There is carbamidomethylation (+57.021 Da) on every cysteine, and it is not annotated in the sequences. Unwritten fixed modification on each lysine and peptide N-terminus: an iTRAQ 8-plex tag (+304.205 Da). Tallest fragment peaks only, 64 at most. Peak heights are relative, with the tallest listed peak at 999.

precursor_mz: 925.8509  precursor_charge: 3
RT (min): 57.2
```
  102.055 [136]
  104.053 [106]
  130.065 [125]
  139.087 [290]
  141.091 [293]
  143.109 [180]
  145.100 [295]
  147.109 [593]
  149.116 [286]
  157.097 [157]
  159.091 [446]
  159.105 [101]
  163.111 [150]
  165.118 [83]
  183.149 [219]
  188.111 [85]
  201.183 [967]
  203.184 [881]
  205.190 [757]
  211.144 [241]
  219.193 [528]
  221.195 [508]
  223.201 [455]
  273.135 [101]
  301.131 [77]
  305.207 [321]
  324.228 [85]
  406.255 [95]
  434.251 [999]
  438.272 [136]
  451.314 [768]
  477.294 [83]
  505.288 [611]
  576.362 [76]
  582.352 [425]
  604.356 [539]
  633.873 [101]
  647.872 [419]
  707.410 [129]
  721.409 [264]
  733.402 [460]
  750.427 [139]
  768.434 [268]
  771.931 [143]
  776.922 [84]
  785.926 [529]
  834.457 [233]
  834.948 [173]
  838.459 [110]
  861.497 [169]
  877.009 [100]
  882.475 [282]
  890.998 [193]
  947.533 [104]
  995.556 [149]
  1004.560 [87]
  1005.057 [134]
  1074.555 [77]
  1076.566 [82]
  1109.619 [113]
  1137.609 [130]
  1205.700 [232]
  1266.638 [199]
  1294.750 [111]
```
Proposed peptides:
- EAVEKEFEPLLNWMK (99%)
Mass error: -4.9 ppm
Matched intensity: 50%
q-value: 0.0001
Neutral mass: 2774.531 Da
Residues whose order the peaks leave open: K5-E6
Assignments:
| m/z | ion |
|---|---|
| 451.314 | y1 |
| 582.352 | y2 |
| 768.434 | y3 |
| 882.475 | y4 |
| 995.556 | y5 |
| 1205.700 | y7 |
| 434.251 | b1 |
| 505.288 | b2 |
| 604.356 | b3 |
| 733.402 | b4 |
| 1294.750 | b6 |
| 647.872 | b6 2+ |
| 721.409 | b7 2+ |
| 785.926 | b8 2+ |
| 834.457 | b9 2+ |
| 890.998 | b10 2+ |
| 947.533 | b11 2+ |
| 1004.560 | b12 2+ |
| 750.427 | y3-H2O |
| 776.922 | b8-H2O 2+ |
| 406.255 | a1 |
| 477.294 | a2 |
| 576.362 | a3 |
| 183.149 | internal PL-CO |
| 211.144 | internal PL |
| 324.228 | internal PLL |
| 838.459 | internal EKEF |
| 102.055 | imm E |
| 104.053 | imm M |
| 159.091 | imm W |
| 1005.057 | b12 2+ M+1 |

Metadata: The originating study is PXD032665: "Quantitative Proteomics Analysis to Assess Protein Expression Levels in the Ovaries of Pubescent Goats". The sample was prepared from Capra hircus. The study compares ovarian protein abundance between prepubertal and pubertal goats of an indigenous breed to find proteins linked to puberty onset. Left ovaries from three prepubertal and three pubertal goats were labelled with iTRAQ, pooled and analysed together by LC-MS/MS. Conditions of this sample: strain: Anhui white goat; material: ovary; itraq mix: prepubertal and pubertal ovaries. The enzyme used for digestion was trypsin. The mass spectrometer was Q Exactive HF.